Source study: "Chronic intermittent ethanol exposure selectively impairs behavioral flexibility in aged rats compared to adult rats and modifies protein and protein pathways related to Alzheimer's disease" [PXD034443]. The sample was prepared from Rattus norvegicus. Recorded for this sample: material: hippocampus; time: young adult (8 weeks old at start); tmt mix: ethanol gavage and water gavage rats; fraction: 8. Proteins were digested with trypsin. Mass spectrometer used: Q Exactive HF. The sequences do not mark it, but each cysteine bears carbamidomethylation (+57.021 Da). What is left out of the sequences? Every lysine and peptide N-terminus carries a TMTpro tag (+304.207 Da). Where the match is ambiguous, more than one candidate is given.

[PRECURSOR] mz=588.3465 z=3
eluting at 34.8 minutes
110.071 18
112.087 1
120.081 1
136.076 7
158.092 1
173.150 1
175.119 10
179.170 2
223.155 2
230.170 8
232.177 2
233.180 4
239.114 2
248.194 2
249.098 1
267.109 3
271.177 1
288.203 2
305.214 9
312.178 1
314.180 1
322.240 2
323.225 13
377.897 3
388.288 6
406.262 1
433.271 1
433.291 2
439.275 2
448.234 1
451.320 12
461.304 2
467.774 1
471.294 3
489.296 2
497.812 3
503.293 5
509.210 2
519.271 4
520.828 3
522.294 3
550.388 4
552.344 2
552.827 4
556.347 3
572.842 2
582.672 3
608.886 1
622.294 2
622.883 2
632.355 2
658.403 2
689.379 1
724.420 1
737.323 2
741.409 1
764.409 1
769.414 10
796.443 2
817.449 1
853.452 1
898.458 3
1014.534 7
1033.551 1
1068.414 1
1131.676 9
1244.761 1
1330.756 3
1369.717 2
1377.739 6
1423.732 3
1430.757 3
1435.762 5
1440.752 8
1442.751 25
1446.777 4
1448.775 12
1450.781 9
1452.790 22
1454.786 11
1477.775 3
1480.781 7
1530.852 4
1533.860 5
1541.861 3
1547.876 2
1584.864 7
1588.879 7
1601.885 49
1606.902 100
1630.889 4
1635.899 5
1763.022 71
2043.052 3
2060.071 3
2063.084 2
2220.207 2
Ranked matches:
1) QKEHIACLR (high, 90%)
PTMs: only the fixed ones | Formula: C64[13C]14H133N19[15N]4O20S | Theoretical neutral mass: 1762.0169 Da | Protein: Leucine-rich repeat flightless-interacting protein 2 (Lrrfip2, A0A8I5ZUL9) | Taxon: Rattus norvegicus | Order not shown by the fragments: none
Peaks accounted for: 175.119 is y1, 288.203 is y2, 448.234 is y3, 519.271 is y4, 632.355 is y5, 769.414 is y6, 898.458 is y7, 1330.756 is y8, 433.271 is b1, 433.291 is b2²⁺, 497.812 is b3²⁺, 1131.676 is b4, 1244.761 is b5, 622.883 is b5²⁺, 658.403 is b6²⁺, 158.092 is y1-NH3, 271.177 is y2-NH3, 489.296 is b3-NH3²⁺, 582.672 is precursor-NH3³⁺, 1763.022 is precursor, 110.071 is imm(H), 112.087 is imm(R-NH3), 305.214 is intact tag